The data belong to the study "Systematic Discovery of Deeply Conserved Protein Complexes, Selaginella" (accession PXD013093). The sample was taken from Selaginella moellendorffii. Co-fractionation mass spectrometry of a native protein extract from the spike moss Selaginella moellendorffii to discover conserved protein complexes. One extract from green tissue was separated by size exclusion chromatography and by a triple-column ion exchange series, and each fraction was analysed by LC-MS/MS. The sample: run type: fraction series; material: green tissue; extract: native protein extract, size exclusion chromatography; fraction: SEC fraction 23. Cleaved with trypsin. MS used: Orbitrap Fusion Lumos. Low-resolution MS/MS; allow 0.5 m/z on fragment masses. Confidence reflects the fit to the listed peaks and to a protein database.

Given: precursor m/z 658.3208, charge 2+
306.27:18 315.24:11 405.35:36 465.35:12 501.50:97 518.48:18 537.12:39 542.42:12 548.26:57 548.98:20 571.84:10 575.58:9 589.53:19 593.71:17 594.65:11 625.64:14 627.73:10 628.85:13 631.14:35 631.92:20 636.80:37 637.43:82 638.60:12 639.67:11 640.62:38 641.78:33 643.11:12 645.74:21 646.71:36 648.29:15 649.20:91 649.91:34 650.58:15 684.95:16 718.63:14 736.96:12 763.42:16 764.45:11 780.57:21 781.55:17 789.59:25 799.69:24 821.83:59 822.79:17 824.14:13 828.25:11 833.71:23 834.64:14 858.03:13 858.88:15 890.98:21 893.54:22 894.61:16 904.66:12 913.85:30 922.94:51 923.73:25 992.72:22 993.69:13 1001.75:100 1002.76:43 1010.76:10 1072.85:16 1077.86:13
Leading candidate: ENAPADEALVMR (confident)
Modified residues: none
Chemical formula: C54H90N16O20S
Cleavages seen: 9 of 11
Order not fixed by the main ion series: E1-N2, M11-R12
Peak identities: y2 306.27, y3 405.35, y4 518.48, y5 589.53, y6 718.63, y7 833.71, y8 904.66, y9 1001.75, y10 1072.85, y10^2 537.12, b3 315.24, b10 1010.76, b5-H2O 465.35, b8-H2O 780.57, b9-H2O 893.54, b10-H2O 992.72, p-H2O^2 649.20, y7 iso1 834.64, b10-H2O iso1 993.69, y9 iso1 1002.76